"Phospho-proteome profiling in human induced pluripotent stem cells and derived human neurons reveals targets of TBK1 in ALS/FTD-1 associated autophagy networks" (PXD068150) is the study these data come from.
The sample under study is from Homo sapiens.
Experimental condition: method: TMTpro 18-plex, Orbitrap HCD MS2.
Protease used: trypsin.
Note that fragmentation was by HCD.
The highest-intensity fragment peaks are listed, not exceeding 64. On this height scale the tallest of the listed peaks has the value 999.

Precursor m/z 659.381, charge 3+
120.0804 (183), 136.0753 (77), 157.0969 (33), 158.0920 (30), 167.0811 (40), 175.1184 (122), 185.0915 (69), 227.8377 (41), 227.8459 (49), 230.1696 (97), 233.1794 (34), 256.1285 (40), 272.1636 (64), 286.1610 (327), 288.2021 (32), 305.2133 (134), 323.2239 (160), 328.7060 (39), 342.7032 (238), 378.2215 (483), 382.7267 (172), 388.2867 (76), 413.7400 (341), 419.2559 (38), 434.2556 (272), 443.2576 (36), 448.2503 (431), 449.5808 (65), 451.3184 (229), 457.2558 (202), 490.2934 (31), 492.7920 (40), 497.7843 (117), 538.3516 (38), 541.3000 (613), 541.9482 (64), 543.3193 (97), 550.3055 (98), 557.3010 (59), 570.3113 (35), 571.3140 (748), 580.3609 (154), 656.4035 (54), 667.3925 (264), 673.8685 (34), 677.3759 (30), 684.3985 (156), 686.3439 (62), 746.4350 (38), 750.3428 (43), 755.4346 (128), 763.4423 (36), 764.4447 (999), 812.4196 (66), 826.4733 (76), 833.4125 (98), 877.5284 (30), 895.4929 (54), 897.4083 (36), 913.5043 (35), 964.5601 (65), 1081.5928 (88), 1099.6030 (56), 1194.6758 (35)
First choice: [+304.2071]-EHIAASVSIPSEK[+304.2071] 99%
PTMs: a TMTpro tag on the N-terminus and a TMTpro tag on K13
Theoretical neutral mass: 1975.1235 Da
Share of listed intensity explained: 79%
Cleavages seen: 12 of 12
Protein: Large proline-rich protein BAG6 (BAG6, P46379)
Organism: Homo sapiens
Measured neutral mass: 1975.121 Da
Residues the ladder does not order: none
Ion assignments: y1 = 451.3184; y2 = 580.3609; y3 = 667.3925; y4 = 764.4447; y4²⁺ = 382.7267; y5 = 877.5284; y6 = 964.5601; b1 = 434.2556; b2 = 571.3140; b2²⁺ = 286.1610; b3 = 684.3985; b3²⁺ = 342.7032; b4 = 755.4346; b4²⁺ = 378.2215; b5 = 826.4733; b5²⁺ = 413.7400; b6 = 913.5043; b6²⁺ = 457.2558; b8 = 1099.6030; b8²⁺ = 550.3055; y4-H2O = 746.4350; b6-H2O = 895.4929; b6-H2O²⁺ = 448.2503; b7-H2O²⁺ = 497.7843; b8-H2O = 1081.5928; b8-H2O²⁺ = 541.3000; b9-H2O = 1194.6758; a2 = 543.3193; a3 = 656.4035; internal PS-CO = 157.0969; internal PS-H2O = 167.0811; internal PS = 185.0915; intact tag = 305.2133